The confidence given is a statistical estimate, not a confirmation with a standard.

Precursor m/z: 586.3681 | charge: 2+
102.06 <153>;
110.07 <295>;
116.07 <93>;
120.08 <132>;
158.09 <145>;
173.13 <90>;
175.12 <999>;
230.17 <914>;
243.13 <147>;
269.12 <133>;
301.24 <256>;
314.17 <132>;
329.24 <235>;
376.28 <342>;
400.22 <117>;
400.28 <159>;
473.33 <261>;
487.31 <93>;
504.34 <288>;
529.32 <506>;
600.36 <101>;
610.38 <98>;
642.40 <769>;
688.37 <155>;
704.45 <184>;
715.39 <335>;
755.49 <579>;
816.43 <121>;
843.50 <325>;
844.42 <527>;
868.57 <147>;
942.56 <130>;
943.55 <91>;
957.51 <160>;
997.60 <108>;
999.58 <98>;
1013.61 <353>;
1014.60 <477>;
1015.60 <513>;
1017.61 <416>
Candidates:
  (tmt)-VAELLLER	almost certain
Chemical formula: C50[13C]4H95N12[15N]O15; Theoretical neutral mass: 1170.7175 Da; Precursor error: +3.5 ppm; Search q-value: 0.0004
Explained peaks:
- immonium E, 102.06
- y1-NH3, 158.09
- y1, 175.12
- intact tag, 230.17
- a1, 301.24
- internal AEL, 314.17
- b1, 329.24
- y3-NH3, 400.22
- b2, 400.28
- b3, 529.32
- b4, 642.40
- b5, 755.49
- y7, 843.50
- b6, 868.57

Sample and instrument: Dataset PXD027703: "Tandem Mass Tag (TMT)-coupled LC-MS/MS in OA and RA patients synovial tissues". Sampled organism(s): Homo sapiens. Sample details: run type: fraction series; material: synovial tissue; mixed groups: rheumatoid arthritis pools and osteoarthritis pools; extract: high pH reversed-phase peptide fraction. Enzyme: trypsin. These are HCD spectra acquired on Q Exactive.